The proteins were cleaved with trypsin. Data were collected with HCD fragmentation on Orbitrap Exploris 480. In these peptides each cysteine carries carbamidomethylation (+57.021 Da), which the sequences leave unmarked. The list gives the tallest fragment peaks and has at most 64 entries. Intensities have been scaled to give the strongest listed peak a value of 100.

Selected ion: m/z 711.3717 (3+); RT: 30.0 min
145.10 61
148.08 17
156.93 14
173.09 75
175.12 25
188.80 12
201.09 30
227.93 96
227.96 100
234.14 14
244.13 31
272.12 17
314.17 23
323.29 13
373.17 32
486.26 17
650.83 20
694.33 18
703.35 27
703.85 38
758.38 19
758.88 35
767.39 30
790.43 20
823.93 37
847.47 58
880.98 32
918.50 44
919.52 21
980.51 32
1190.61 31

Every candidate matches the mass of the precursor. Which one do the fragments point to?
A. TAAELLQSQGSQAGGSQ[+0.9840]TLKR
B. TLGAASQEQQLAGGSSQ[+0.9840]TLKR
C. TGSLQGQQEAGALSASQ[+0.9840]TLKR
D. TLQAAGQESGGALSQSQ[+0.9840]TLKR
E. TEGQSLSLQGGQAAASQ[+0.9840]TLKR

A - TAAELLQSQGSQAGGSQ[+0.9840]TLKR. The b and y ions that match come to 12 for A, 2 for B, 1 for C, 1 for D and 1 for E.

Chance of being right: 90%
Marked peaks:
  175.12 y1
  847.47 y8
  918.50 y9
  1190.61 y12
  703.35 y14 2+
  767.39 y15 2+
  823.93 y16 2+
  980.51 y19 2+
  173.09 b2
  244.13 b3
  373.17 b4
  486.26 b5
  650.83 y13-H2O 2+
  758.38 y15-H2O 2+
  758.88 y15-NH3 2+
  145.10 a2
  201.09 internal AE
  272.12 internal AAE
  314.17 internal AEL
  703.85 y14 2+ 13C